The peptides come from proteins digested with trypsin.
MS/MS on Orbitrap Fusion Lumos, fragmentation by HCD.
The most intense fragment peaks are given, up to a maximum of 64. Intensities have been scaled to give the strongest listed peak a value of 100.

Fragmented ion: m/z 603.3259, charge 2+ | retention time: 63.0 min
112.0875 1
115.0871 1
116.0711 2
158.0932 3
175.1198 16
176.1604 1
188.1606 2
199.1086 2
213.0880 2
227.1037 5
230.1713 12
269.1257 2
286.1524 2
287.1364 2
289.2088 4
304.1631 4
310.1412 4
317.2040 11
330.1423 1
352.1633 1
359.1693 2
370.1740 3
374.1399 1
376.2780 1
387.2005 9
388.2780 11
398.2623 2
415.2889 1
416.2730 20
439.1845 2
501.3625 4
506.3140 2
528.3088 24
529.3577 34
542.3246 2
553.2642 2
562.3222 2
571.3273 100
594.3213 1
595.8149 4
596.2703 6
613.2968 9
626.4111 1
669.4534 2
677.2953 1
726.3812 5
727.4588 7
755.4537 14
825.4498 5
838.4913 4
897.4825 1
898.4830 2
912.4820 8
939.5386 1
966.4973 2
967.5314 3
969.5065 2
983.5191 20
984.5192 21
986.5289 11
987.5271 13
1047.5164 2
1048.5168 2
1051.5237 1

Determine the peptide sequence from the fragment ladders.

For precursor m/z 603.3259 and charge 2+: neutral mass 1204.637 Da.

The y series is read from the C-terminus and starts from water plus a proton (19.018):
y1 175.1198: +156.1020 = R
y2 304.1631: +129.0433 = E
y 677.2953: +373.1322 = residues left unassigned
Gap from the last y ion to MH+: 528.35 = residues left unassigned

The b ions, taken from the N-terminus, build up from a proton (1.007):
b1 317.2040: +316.1967 = S with the terminal +229.16
b2 416.2730: +99.0690 = V
b3 529.3577: +113.0847 = L/I
b4 626.4111: +97.0534 = P
b5 755.4537: +129.0426 = E
From the last b ion up to MH+ less water: 432.18 = residues left unassigned

Across the two ladders, b 755.4537 to the complement of y 304.1631: 147.04 = M(+15.99)

Match: [+229.1629]-SVLPEM[+15.9949]ER, calculated mass 1204.632 Da. Caveat: nothing in these steps tells L from I.

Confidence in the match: firm
Peak annotations: 112.0875 immonium R-NH3; 158.0932 y1-NH3; 175.1198 y1; 230.1713 cleaved tag; 286.1524 y2-H2O; 287.1364 y2-NH3; 289.2088 a1; 304.1631 y2; 317.2040 b1; 330.1423 y5-H2O^2; 374.1399 internal PEM[+15.9949]; 387.2005 y3-CH4SO; 388.2780 a2; 398.2623 b2-H2O; 416.2730 b2; 501.3625 a3; 529.3577 b3; 571.3273 p-CH4SO^2; 594.3213 p-H2O^2; 613.2968 y5-CH4SO; 626.4111 b4; 677.2953 y5; 726.3812 y6-CH4SO; 727.4588 a5; 755.4537 b5; 825.4498 y7-CH4SO; 838.4913 b6-CH4SO; 967.5314 b7-CH4SO